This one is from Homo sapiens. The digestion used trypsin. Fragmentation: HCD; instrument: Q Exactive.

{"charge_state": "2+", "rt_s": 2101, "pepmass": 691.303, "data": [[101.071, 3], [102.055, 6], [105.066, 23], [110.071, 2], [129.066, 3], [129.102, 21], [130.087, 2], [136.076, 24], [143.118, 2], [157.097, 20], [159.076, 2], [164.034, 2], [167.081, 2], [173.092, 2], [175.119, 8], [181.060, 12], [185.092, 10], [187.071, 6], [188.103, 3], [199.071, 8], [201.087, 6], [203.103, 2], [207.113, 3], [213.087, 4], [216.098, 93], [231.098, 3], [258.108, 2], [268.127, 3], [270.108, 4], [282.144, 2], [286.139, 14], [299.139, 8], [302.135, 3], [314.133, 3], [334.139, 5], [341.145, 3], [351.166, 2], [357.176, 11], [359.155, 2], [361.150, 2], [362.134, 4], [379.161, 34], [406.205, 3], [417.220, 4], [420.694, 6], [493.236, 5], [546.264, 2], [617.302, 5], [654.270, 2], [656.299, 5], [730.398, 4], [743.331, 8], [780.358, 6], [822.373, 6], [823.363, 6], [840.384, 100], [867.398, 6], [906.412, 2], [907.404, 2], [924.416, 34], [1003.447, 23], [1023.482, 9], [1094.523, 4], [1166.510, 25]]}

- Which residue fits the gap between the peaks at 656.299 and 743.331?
  Gap 87.032: serine (S), residue mass 87.032.

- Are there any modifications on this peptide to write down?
  No reportable modification.

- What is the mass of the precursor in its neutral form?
  1380.591 Da [(m/z − 1.00728) × 2].

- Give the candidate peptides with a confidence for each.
  SQYYPSYSGSSR, probability 99%

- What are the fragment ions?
  175.119: y1
406.205: y4
493.236: y5
656.299: y6
743.331: y7
840.384: y8
420.694: y8^2+
1003.447: y9
1166.510: y10
216.098: b2
379.161: b3
822.373: y8-18
823.363: y8-17
199.071: b2-17
361.150: b3-18
362.134: b3-17
188.103: a2
351.166: a3
157.097: PS-28 internal
167.081: PS-18 internal
185.092: PS internal
101.071: Q immonium
136.076: Y immonium

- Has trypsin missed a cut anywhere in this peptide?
  No missed sites.

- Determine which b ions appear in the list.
  b2 and b3.

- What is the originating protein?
  Transcription factor E2-alpha (TCF3, P15923), residues 147 to 158.

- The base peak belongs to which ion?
  The ion y8 accounts for m/z 840.384: the last 8 residues (PSYSGSSR), charge 1+.